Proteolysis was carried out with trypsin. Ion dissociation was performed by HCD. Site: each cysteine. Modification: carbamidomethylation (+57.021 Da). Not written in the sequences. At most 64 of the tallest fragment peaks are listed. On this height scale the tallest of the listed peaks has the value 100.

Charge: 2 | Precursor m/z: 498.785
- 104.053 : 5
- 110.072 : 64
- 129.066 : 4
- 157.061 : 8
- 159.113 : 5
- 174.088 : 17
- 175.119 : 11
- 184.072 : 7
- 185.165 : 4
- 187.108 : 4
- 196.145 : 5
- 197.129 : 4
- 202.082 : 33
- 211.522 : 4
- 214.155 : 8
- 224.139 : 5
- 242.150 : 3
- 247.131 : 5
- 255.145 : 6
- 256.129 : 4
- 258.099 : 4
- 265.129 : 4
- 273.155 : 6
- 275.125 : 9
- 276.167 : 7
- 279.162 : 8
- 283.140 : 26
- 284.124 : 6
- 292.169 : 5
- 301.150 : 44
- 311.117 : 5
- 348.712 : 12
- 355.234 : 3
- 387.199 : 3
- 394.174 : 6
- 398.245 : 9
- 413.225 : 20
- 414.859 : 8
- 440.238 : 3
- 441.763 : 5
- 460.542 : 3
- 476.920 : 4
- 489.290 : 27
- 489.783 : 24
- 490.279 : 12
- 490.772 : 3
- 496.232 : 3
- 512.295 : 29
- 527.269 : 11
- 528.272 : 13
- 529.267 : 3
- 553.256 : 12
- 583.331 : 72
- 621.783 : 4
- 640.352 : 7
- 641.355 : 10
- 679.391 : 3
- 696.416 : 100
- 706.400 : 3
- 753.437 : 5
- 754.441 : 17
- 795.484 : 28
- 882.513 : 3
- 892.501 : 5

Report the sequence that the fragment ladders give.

Precursor m/z = 498.785, charge = 2+, neutral mass = 995.555 Da.

y series, reading in from the C-terminus, initial value water plus a proton (19.018):
y1 175.119: +156.101 = R
y2 276.167: +101.048 = T
y3 413.225: +137.058 = H
y4 512.295: +99.070 = V
y5 583.331: +71.036 = A
y6 696.416: +113.085 = L/I
y7 795.484: +99.068 = V
y8 882.513: +87.029 = S
Last y ion to MH+: 114.05 = N

Series: b; read from: N-terminus; start: a proton (1.007):
b2 202.082: +201.075 = a gap that may be N + S (this step gives no order)
b3 301.150: +99.068 = V

The matched peptide is NSVLAVHTR, calculated mass 995.551 Da. Telling L from I takes more than these masses.

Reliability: very strong
Peak annotations:
- y6, 696.42
- y5, 583.33
- imm. H, 110.07
- b3, 301.15
- b2, 202.08
- y4, 512.30
- y7, 795.48
- b3-H2O, 283.14
- precursor-H2O(2+), 489.78
- y3, 413.23
- a2, 174.09
- y6(2+), 348.71
- y1, 175.12
- y7(2+), 398.25
- b2-H2O, 184.07
- y2, 276.17
- a3, 273.16
- b3-NH3, 284.12
- y8(2+), 441.76
- y5(2+), 292.17
- int SV-CO, 159.11
- int SV, 187.11
- y8, 882.51
- y6-NH3, 679.39